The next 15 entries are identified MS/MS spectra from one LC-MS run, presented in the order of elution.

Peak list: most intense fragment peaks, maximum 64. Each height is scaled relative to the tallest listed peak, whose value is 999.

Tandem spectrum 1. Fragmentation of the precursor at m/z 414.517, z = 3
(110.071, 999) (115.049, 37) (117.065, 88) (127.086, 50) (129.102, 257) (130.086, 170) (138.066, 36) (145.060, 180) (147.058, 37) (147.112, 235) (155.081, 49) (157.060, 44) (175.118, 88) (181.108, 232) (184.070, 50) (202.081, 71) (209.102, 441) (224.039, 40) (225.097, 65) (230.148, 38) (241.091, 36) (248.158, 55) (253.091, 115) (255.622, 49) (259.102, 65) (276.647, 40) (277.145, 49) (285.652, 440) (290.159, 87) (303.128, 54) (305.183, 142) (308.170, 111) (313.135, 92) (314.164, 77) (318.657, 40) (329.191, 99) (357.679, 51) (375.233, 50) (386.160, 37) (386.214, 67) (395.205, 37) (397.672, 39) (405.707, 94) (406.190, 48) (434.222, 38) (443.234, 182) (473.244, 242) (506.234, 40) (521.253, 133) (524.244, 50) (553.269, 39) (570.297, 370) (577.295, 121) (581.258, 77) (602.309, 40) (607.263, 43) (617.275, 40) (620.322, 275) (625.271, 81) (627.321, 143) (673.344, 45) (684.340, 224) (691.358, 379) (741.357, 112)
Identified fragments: 175.12 y1, 329.19 y3, 386.21 y4, 443.23 y5, 617.28 y6, 255.62 b4^2+, 625.27 b5, 313.14 b5^2+, 277.15 b2-NH3, 607.26 b5-H2O, 110.07 immonium H
Putative IDs:
* HRSEDC[+71.0371]GGGPR (0.90)
Looks chimeric with: HAVSEGTK/2 at m/z 414.71, with 147.11 y1, 209.10 b2, 248.16 y2, 305.18 y3, 308.17 b3, 395.21 b4, 434.22 y4, 521.25 y5, 524.24 b5, 620.32 y6, 691.36 y7

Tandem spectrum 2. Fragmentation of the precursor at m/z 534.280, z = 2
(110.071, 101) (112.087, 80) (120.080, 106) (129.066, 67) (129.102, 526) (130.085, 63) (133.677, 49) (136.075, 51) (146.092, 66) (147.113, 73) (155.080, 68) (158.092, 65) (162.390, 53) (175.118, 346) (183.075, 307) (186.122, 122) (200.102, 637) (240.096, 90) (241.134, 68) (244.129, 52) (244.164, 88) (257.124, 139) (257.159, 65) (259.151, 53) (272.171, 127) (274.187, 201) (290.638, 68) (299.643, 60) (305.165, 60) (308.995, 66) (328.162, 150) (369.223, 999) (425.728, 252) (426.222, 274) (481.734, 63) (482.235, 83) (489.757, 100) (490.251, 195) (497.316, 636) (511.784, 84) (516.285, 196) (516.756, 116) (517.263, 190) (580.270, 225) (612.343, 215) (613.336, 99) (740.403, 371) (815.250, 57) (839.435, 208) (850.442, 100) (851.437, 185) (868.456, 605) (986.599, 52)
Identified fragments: 175.12 y1, 272.17 y2, 369.22 y3, 497.32 y4, 612.34 y5, 740.40 y6, 868.46 y7, 200.10 b2, 328.16 b3, 158.09 y1-NH3, 850.44 y7-H2O, 851.44 y7-NH3, 425.73 y7-H2O^2+, 426.22 y7-NH3^2+, 489.76 y8-H2O^2+, 490.25 y8-NH3^2+, 183.08 b2-NH3, 244.13 internal DK, 257.12 internal QQ, 112.09 immonium R-NH3
Putative IDs:
* AQQQDKPPR (0.99)

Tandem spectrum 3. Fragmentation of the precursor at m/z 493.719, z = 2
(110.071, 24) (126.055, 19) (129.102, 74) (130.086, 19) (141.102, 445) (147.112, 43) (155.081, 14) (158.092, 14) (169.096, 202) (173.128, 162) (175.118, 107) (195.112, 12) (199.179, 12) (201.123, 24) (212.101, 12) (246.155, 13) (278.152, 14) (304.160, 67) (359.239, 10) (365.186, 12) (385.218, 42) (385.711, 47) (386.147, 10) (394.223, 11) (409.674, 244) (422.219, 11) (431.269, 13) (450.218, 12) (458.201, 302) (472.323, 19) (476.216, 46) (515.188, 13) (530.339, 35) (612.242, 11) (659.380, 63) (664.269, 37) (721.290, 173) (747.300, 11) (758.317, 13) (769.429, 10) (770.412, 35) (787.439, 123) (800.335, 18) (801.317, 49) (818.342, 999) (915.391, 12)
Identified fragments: 175.12 y1, 304.16 y2, 664.27 y5, 721.29 y6, 818.34 y7, 409.67 y7^2+, 915.39 y8, 458.20 y8^2+, 169.10 b2, 158.09 y1-NH3, 800.34 y7-H2O, 801.32 y7-NH3, 141.10 a2, 155.08 internal PG, 195.11 internal PP, 212.10 internal PGG, 386.15 internal PGGC[+71.0371], 515.19 internal PGGC[+71.0371]E, 612.24 internal PPGGC[+71.0371]E
Putative IDs:
* APPGGC[+71.0371]EER (0.90)

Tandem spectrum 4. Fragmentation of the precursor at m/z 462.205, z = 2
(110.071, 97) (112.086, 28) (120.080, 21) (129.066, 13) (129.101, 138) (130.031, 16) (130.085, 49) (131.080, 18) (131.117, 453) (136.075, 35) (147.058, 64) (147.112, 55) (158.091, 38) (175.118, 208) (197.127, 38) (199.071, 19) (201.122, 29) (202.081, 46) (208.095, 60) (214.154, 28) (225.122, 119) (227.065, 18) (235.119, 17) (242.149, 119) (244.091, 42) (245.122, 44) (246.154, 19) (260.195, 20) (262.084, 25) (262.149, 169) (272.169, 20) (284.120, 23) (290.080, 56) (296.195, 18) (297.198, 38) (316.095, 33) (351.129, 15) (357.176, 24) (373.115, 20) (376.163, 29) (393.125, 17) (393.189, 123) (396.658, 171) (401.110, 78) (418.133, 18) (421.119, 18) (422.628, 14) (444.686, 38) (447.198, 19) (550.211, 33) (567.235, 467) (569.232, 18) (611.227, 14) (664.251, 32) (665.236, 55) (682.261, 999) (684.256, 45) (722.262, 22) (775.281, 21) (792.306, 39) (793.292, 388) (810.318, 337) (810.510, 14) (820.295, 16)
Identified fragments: 175.12 y1, 262.15 y2, 393.19 y3, 567.24 y4, 284.12 y4^2+, 682.26 y5, 810.32 y6, 242.15 b2, 357.18 b3, 158.09 y1-NH3, 245.12 y2-NH3, 376.16 y3-NH3, 550.21 y4-NH3, 664.25 y5-H2O, 665.24 y5-NH3, 792.31 y6-H2O, 793.29 y6-NH3, 396.66 y6-H2O^2+, 225.12 b2-NH3, 214.15 a2, 244.09 internal QD, 262.08 internal DC[+71.0371]-CO, 290.08 internal DC[+71.0371], 393.13 internal C[+71.0371]MS, 418.13 internal QDC[+71.0371], 421.12 internal DC[+71.0371]M, 112.09 immonium R-NH3
Putative IDs:
* LQDC[+71.0371]MSR (0.90)

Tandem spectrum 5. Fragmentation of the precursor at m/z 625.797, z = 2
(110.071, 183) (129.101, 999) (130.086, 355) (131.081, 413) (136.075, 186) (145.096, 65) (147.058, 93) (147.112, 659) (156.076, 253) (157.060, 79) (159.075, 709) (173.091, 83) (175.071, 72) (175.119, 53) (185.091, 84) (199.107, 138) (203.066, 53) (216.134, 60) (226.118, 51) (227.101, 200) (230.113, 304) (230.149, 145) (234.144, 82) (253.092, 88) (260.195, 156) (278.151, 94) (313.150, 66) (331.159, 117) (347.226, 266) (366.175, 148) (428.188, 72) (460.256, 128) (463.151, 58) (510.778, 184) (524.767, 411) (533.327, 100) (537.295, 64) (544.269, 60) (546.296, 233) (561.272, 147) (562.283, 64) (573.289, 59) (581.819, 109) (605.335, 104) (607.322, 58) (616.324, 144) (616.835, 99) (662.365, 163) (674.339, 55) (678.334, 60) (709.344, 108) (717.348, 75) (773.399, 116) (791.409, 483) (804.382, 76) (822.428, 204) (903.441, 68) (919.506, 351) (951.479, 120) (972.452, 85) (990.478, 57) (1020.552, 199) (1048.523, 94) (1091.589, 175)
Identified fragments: 147.11 y1, 278.15 y2, 709.34 y6, 822.43 y7, 951.48 y8, 1048.52 y9, 524.77 y9^2+, 203.07 b2, 129.10 y1-H2O, 130.09 y1-NH3, 175.07 a2
Putative IDs:
* SDPELSKSEMK (0.99)
Looks chimeric with: SAATKEESVSLK/2 at m/z 625.33, with 159.08 b2, 230.11 b3, 260.20 y2, 331.16 b4, 347.23 y3, 533.33 y5, 662.37 y6, 791.41 y7, 903.44 b9, 919.51 y8, 1020.55 y9, 1091.59 y10

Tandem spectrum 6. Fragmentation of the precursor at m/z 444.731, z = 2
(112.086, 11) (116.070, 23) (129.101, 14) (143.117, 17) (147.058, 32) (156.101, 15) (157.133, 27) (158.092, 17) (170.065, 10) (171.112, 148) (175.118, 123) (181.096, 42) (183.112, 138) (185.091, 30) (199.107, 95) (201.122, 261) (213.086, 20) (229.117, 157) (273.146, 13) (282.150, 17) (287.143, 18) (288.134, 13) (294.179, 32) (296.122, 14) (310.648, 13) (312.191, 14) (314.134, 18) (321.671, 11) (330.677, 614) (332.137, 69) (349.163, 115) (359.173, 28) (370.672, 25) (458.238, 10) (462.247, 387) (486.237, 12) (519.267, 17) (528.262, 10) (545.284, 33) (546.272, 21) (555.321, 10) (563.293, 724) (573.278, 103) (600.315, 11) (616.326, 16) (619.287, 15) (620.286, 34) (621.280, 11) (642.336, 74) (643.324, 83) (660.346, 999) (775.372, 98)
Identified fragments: 175.12 y1, 349.16 y2, 462.25 y3, 563.29 y4, 282.15 y4^2+, 660.35 y5, 330.68 y5^2+, 775.37 y6, 229.12 b2, 158.09 y1-NH3, 332.14 y2-NH3, 545.28 y4-H2O, 546.27 y4-NH3, 273.15 y4-H2O^2+, 642.34 y5-H2O, 643.32 y5-NH3, 321.67 y5-H2O^2+, 201.12 a2, 171.11 internal PT-CO, 181.10 internal PT-H2O, 185.09 internal DP-CO, 199.11 internal PT, 213.09 internal DP, 288.13 internal LC[+71.0371], 294.18 internal PTL-H2O, 296.12 internal DPT-H2O, 312.19 internal PTL, 314.13 internal DPT, 486.24 internal PTLC[+71.0371], 112.09 immonium R-NH3
Putative IDs:
* IDPTLC[+71.0371]R (0.90)

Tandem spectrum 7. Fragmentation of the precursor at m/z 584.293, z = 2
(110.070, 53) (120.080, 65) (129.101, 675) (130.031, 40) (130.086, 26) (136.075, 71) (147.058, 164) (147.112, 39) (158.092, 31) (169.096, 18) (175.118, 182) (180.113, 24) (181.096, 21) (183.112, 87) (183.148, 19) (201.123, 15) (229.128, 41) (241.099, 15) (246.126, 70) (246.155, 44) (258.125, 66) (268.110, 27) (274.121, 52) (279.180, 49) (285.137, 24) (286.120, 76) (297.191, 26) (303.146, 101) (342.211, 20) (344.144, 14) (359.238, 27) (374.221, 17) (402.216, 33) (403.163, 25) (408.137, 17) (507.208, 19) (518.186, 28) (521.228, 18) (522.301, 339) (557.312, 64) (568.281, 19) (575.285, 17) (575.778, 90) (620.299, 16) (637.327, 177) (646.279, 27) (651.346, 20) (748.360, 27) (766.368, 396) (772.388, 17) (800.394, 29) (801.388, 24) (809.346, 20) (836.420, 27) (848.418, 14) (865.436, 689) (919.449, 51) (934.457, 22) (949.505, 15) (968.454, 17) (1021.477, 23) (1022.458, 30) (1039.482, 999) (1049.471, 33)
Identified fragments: 175.12 y1, 246.16 y2, 359.24 y3, 522.30 y4, 637.33 y5, 766.37 y6, 865.44 y7, 1039.48 y8, 303.15 b2, 402.22 b3, 646.28 b5, 809.35 b6, 158.09 y1-NH3, 229.13 y2-NH3, 342.21 y3-NH3, 620.30 y5-NH3, 748.36 y6-H2O, 848.42 y7-NH3, 1021.48 y8-H2O, 1022.46 y8-NH3, 285.14 b2-H2O, 286.12 b2-NH3, 374.22 a3, 575.29 p-H2O^2+, 575.78 p-NH3^2+, 246.13 internal C[+71.0371]V-CO, 274.12 internal C[+71.0371]V, 344.14 internal VED, 403.16 internal C[+71.0371]VE, 408.14 internal EDY, 507.21 internal VEDY, 518.19 internal C[+71.0371]VED, 136.08 immonium Y
Putative IDs:
* KC[+71.0371]VEDYLAR (0.90)

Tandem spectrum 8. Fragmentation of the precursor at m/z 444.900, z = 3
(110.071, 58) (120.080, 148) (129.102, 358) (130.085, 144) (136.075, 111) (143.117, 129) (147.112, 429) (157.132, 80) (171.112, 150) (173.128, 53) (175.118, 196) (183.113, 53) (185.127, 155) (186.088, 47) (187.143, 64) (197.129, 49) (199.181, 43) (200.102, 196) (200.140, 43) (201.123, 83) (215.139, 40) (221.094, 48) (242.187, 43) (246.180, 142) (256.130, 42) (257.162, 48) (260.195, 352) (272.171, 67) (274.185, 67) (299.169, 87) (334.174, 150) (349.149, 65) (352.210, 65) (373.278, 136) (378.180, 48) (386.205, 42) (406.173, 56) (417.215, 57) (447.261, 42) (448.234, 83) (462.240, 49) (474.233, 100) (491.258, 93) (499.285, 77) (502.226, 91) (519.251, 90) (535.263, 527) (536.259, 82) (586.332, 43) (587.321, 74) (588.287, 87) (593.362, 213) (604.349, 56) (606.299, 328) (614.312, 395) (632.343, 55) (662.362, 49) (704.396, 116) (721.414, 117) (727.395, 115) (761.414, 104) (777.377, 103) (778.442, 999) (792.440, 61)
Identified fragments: 175.12 y1, 274.19 y2, 448.23 y3, 535.26 y4, 606.30 y5, 200.14 b2, 386.21 b4, 499.29 b5, 614.31 b6, 727.40 b7, 257.16 y2-NH3, 588.29 y5-H2O, 183.11 b2-NH3
Putative IDs:
* KAEGLDLASC[+71.0371]VR (0.90)

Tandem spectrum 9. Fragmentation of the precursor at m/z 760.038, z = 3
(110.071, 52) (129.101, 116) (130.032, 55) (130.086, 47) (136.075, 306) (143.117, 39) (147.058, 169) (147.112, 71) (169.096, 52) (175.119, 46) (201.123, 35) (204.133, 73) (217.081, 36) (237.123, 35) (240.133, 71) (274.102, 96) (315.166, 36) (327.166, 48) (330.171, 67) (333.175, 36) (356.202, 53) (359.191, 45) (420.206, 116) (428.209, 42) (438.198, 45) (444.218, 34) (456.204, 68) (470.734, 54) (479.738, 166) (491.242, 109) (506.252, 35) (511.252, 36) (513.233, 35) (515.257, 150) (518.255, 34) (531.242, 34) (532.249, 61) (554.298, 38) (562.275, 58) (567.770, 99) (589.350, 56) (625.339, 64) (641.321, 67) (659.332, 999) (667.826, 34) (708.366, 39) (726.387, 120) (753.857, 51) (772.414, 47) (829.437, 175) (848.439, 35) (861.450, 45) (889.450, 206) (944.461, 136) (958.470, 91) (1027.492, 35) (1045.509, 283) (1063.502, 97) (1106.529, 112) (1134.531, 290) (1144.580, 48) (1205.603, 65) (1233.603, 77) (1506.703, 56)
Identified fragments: 147.11 y1, 204.13 y2, 333.18 y3, 420.21 y4, 491.24 y5, 562.28 y6, 659.33 y7, 330.17 y7^2+, 772.41 y8, 829.44 y9, 944.46 y10, 1045.51 y11, 1144.58 y12, 356.20 b3, 554.30 b5, 625.34 b6, 726.39 b7, 889.45 b8, 1063.50 b9, 532.25 b9^2+, 1134.53 b10, 567.77 b10^2+, 1233.60 b11, 667.83 b12^2+, 1506.70 b14, 753.86 b14^2+, 129.10 y1-H2O, 130.09 y1-NH3, 315.17 y3-H2O, 237.12 y5-H2O^2+, 641.32 y7-H2O, 1027.49 y11-H2O, 708.37 b7-H2O, 861.45 a8, 1106.53 a10, 1205.60 a11, 169.10 internal PA, 201.12 internal VT, 217.08 internal TD, 240.13 internal PAA, 274.10 internal TDG, 327.17 internal PAAS, 456.20 internal PAASE, 136.08 immonium Y
Putative IDs:
* AQRPTATYC[+71.0371]AVTDGIPAASEGK (0.90)

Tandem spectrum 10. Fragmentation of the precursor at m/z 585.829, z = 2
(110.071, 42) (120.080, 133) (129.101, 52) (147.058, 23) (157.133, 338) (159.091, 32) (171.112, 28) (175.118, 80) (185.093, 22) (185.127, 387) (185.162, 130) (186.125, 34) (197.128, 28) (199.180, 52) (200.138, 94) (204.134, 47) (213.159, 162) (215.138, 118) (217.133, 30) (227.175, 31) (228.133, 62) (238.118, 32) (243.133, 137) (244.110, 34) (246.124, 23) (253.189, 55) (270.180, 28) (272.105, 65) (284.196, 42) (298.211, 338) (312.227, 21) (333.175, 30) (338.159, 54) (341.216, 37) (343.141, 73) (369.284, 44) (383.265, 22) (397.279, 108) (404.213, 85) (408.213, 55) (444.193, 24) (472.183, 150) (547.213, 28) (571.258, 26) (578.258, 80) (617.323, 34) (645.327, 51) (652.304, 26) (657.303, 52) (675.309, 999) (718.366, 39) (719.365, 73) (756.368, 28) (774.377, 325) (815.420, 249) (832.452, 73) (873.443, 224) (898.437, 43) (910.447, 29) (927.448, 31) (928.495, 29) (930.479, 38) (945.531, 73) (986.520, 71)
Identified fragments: 204.13 y2, 333.18 y3, 404.21 y4, 578.26 y5, 675.31 y6, 338.16 y6^2+, 774.38 y7, 873.44 y8, 986.52 y9, 185.13 b2, 298.21 b3, 397.28 b4, 129.10 y1-H2O, 657.30 y6-H2O, 756.37 y7-H2O, 157.13 a2, 369.28 a4, 185.16 internal IV-CO, 197.13 internal VP, 199.18 internal LI-CO, 213.16 internal IV, 227.18 internal LI, 244.11 internal PC[+71.0371]-CO, 272.11 internal PC[+71.0371], 312.23 internal IVV, 343.14 internal PC[+71.0371]A, 472.18 internal PC[+71.0371]AE
Putative IDs:
* ALIVVPC[+71.0371]AEGK (0.90)

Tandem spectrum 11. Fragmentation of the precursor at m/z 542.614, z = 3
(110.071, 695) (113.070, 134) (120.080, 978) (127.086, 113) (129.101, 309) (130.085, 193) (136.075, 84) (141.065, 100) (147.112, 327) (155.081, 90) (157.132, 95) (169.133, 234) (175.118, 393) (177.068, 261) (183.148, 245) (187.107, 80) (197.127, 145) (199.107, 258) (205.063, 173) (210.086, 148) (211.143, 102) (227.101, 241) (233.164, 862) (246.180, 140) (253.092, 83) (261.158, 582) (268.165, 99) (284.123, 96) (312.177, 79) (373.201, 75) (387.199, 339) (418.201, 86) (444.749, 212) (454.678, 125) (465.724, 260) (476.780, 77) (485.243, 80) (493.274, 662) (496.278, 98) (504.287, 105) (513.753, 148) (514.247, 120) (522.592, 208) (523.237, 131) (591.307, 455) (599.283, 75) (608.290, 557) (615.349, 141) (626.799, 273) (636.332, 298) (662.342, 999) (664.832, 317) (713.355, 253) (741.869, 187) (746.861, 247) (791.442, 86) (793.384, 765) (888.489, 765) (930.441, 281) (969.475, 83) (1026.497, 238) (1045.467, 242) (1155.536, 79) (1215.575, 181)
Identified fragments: 147.11 y1, 246.18 y2, 969.48 y8, 485.24 y8^2+, 1026.50 y9, 513.75 y9^2+, 1155.54 y10, 626.80 y11^2+, 418.20 y11^3+, 261.16 b2, 129.10 y1-H2O, 130.09 y1-NH3, 233.16 a2, 284.12 internal PEG, 110.07 immonium H, 120.08 immonium F
Putative IDs:
* LFLPEGPC[+71.0371]DHTVVK (0.90)

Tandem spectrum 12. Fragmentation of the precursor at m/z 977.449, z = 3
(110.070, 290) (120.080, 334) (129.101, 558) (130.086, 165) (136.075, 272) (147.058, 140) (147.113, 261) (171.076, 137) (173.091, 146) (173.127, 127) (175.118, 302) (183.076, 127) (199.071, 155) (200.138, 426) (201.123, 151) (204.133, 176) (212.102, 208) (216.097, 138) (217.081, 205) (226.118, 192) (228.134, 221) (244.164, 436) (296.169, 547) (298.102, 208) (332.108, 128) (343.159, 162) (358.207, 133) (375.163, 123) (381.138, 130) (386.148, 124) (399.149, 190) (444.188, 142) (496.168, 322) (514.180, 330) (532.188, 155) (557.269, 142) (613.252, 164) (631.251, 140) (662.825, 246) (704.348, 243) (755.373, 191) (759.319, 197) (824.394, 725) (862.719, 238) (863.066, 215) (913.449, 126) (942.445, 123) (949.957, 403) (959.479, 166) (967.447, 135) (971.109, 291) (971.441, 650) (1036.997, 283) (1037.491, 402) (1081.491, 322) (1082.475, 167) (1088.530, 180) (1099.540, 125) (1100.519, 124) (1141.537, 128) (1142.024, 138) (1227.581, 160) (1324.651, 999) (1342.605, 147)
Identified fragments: 147.11 y1, 244.16 y2, 358.21 y3, 755.37 y6, 971.44 y8, 1099.54 y9, 1227.58 y10, 1324.65 y11, 662.83 y11^2+, 949.96 y16^2+, 1037.00 y17^2+, 532.19 b5, 631.25 b6, 759.32 b7, 129.10 y1-H2O, 130.09 y1-NH3, 1141.54 y19-H2O^2+, 1142.02 y19-NH3^2+, 183.08 b2-H2O, 298.10 b3-H2O, 399.15 b4-H2O, 514.18 b5-H2O, 613.25 b6-H2O, 173.09 a2, 173.13 internal SI-CO, 199.07 internal DT-H2O, 200.14 internal VQ-CO, 201.12 internal SI, 212.10 internal PN, 217.08 internal DT, 226.12 internal PQ, 228.13 internal VQ, 332.11 internal DTD, 343.16 internal DVQ, 375.16 internal PNY, 386.15 internal C[+71.0371]PN, 120.08 immonium F, 136.08 immonium Y, 1037.49 y17^2+ iso1
Putative IDs:
* EADTDVQVC[+71.0371]PNYSIPQKTDSYFNPK (0.90)

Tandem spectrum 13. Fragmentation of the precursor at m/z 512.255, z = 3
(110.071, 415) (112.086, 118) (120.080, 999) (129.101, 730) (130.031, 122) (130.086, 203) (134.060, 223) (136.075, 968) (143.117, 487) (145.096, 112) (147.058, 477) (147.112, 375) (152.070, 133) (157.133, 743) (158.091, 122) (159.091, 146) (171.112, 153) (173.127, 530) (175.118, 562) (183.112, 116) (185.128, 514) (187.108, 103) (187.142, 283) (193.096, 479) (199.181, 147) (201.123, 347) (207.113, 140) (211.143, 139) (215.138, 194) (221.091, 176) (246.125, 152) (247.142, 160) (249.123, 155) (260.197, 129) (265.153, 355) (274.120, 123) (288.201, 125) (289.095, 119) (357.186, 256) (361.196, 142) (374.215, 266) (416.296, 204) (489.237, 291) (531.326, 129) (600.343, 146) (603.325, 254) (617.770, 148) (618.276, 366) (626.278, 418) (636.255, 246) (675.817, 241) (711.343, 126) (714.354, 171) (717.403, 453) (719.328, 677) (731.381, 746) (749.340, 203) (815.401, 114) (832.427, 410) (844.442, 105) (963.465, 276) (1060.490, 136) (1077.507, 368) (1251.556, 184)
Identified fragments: 147.11 y1, 260.20 y2, 416.30 y3, 531.33 y4, 717.40 y5, 832.43 y6, 963.47 y7, 1077.51 y8, 1251.56 y9, 626.28 y9^2+, 675.82 y10^2+, 711.34 y11^2+, 185.13 b2, 129.10 y1-H2O, 130.09 y1-NH3, 815.40 y6-NH3, 1060.49 y8-NH3, 617.77 y9-NH3^2+, 157.13 a2, 112.09 immonium R-NH3, 159.09 immonium W
Putative IDs:
* LAVC[+71.0371]NMDWDRLK (0.90)

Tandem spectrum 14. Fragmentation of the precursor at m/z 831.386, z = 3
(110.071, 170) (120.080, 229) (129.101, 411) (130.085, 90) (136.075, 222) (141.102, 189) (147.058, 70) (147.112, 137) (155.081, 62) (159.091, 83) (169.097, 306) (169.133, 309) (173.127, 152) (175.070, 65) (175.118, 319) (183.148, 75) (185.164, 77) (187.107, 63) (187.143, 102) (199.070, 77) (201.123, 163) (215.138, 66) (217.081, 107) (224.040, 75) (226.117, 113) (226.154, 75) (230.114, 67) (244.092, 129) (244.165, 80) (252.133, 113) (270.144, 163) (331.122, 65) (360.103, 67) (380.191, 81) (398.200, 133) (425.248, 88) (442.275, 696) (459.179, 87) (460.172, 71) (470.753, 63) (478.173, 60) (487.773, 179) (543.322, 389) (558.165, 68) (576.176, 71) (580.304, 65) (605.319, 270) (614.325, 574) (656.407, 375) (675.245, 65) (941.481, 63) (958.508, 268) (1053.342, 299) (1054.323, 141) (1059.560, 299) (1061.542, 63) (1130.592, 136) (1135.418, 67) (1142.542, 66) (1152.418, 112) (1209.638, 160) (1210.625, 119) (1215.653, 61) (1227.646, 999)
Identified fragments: 175.12 y1, 442.28 y4, 543.32 y5, 656.41 y6, 958.51 y8, 1059.56 y9, 1130.59 y10, 1227.65 y11, 614.33 y11^2+, 175.07 b2, 478.17 b5, 1053.34 b10, 1152.42 b11, 425.25 y4-NH3, 941.48 y8-NH3, 470.75 y8-H2O^2+, 1209.64 y11-H2O, 1210.63 y11-NH3, 605.32 y11-H2O^2+, 244.09 b3-H2O, 331.12 b4-H2O, 141.10 internal PA-CO, 155.08 internal PG, 169.10 internal PA, 187.14 internal LT-CO, 199.07 internal SE-H2O, 215.14 internal LT, 217.08 internal SE, 230.11 internal TQ, 252.13 internal PAT-H2O, 270.14 internal PAT, 360.10 internal DED, 398.20 internal PATQ
Putative IDs:
* SSSSESEDEDVIPATQC[+71.0371]LTPGIR (0.90)

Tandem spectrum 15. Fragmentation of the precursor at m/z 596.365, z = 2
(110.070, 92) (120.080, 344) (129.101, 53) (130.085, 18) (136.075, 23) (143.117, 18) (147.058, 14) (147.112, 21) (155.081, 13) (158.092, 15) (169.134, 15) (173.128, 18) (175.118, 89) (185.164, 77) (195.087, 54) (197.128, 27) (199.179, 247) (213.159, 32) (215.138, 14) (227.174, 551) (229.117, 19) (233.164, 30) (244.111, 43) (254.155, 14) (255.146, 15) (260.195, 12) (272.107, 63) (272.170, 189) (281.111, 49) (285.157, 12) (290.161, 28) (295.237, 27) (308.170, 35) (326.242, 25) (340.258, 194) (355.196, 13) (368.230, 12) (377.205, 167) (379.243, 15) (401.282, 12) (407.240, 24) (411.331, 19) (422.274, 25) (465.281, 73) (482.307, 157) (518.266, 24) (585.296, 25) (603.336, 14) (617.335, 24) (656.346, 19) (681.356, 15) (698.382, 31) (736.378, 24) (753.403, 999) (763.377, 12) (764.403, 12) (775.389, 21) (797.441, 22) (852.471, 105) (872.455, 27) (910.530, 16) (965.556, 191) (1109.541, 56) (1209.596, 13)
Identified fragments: 175.12 y1, 482.31 y4, 656.35 y5, 753.40 y6, 377.21 y6^2+, 852.47 y7, 965.56 y8, 227.17 b2, 340.26 b3, 158.09 y1-NH3, 368.23 y3-NH3, 465.28 y4-NH3, 736.38 y6-NH3, 199.18 a2, 169.13 internal VP-CO, 185.16 internal LV-CO, 197.13 internal VP, 213.16 internal LV, 244.11 internal PC[+71.0371]-CO, 272.11 internal PC[+71.0371], 326.24 internal LLV
Putative IDs:
* LLLVPC[+71.0371]PPLR (0.90)

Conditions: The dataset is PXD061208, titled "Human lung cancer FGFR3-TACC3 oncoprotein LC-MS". In terms of species, the sample is from Homo sapiens. Sample conditions: strain: A549; material: cell lysate immunoprecipitate; extract: anti-FLAG immunoprecipitation. Protease: trypsin. Data were collected with HCD fragmentation on Orbitrap Exploris 480.